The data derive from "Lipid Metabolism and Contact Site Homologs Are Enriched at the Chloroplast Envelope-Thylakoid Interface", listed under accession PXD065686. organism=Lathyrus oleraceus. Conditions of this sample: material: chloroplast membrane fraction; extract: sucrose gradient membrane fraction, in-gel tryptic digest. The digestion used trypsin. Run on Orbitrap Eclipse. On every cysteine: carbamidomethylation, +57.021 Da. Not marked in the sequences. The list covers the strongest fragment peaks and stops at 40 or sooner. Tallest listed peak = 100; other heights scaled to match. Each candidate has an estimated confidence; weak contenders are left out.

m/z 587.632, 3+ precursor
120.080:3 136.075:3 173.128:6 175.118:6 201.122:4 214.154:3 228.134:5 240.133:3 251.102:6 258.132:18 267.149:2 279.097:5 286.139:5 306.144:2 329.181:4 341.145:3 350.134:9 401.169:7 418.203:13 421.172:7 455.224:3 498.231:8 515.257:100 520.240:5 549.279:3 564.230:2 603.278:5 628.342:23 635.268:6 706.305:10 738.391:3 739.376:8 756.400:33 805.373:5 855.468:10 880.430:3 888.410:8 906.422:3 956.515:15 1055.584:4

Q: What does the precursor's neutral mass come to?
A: The expression (m/z − 1.00728) × 3 evaluates to 1759.874 Da.

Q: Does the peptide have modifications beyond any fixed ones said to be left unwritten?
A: No, none.

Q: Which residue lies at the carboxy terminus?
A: Arginine (R).

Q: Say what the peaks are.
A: 136.075 is immonium Y, 173.128 is int VT-CO, 175.118 is y1, 201.122 is int VT, 228.134 is int VQ, 251.102 is int DY-CO, 258.132 is y5 2+, 279.097 is int DY, 286.139 is b3, 306.144 is int YAA, 329.181 is int TVQ, 341.145 is int PGGE, 350.134 is int DYA, 401.169 is b4, 418.203 is y4, 421.172 is int DYAA, 498.231 is y5-NH3, 515.257 is y5, 564.230 is b5, 628.342 is y6, 635.268 is b6, 706.305 is b7, 739.376 is y7-NH3, 756.400 is y7, 805.373 is b8, 855.468 is y8, 888.410 is b9-H2O, 906.422 is b9, 956.515 is y9, 1055.584 is y10

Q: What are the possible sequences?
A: {"DGIDYAAVTVQLPGGER": "near certain"}

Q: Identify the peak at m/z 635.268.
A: The ion b6 gives the peak at m/z 635.268; it corresponds to the first 6 residues (DGIDYA), charge 1+.